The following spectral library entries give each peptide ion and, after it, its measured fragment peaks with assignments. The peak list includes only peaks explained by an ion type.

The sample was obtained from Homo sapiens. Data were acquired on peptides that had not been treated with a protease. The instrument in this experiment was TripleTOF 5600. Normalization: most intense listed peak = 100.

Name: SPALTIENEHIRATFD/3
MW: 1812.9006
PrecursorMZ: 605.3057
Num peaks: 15
110.072 18 imm(H)
157.097 37 a2
185.093 27 b2
238.118 15 b3-H2O
256.130 52 b3
576.300 20 y15+++
609.296 33 y5
722.384 36 y6
859.439 34 y7
1102.532 19 y9
1231.560 19 y10
1445.700 32 y12
1558.786 28 y13
1629.828 53 y14
1813.897 100 parent
Probability correct: 99%

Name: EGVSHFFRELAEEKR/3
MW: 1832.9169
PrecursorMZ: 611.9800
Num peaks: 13
110.071 14 imm(H)
120.082 11 imm(F)
175.119 15 y1
303.217 13 y2
605.992 16 parent-H2O+++
632.332 10 y5
874.458 5 y7
1324.700 20 y10
1461.766 10 y11
1513.721 5 b13-H2O
1531.761 7 b13
1548.774 25 y12
1833.934 100 parent
Probability correct: 99%

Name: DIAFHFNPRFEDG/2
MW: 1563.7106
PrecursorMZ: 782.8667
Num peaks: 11
110.074 65 imm(H)
201.123 100 a2
229.113 52 b2
300.153 48 b3
720.337 48 y6
834.386 35 y7
981.440 39 y8
1118.503 95 y9
1265.575 51 y10
1336.589 15 y11
1564.732 37 parent
Probability correct: 99%